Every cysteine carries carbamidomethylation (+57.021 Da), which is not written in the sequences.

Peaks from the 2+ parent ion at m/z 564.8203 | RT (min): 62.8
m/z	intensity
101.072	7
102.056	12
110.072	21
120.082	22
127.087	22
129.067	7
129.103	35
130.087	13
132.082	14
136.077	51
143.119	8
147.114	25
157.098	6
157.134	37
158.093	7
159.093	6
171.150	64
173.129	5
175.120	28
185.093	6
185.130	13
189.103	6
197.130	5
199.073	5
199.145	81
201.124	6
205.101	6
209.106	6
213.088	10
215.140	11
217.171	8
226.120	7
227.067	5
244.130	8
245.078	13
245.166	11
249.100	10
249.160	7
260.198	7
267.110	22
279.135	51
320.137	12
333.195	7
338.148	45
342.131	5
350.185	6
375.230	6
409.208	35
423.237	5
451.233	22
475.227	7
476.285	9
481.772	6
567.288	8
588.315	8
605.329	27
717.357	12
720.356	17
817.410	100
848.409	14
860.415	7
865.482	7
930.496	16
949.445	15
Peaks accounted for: 102.056 E immonium, 158.093 y1-NH3, 171.150 a2, 175.120 y1, 199.145 b2, 342.131 PDE internal, 409.208 y7(2+), 476.285 y4, 605.329 y5, 720.356 y6, 817.410 y7, 930.496 y8
Assignment: VVIPDETISR - very strong
Precursor mass error: +6.6 ppm; Share of listed intensity explained: 37%; Backbone bonds with an ion: 6 of 9; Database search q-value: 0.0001; Species: Candida albicans

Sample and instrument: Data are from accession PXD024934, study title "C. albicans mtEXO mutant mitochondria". The specimen is from Candida albicans. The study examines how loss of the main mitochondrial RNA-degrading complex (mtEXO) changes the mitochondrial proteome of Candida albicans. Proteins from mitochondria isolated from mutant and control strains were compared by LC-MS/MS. Sample conditions: material: isolated mitochondria; extract: FASP trypsin digest. The protein sample was treated with trypsin for digestion. Peptides were fragmented with HCD and the spectra were recorded on LTQ Orbitrap Elite.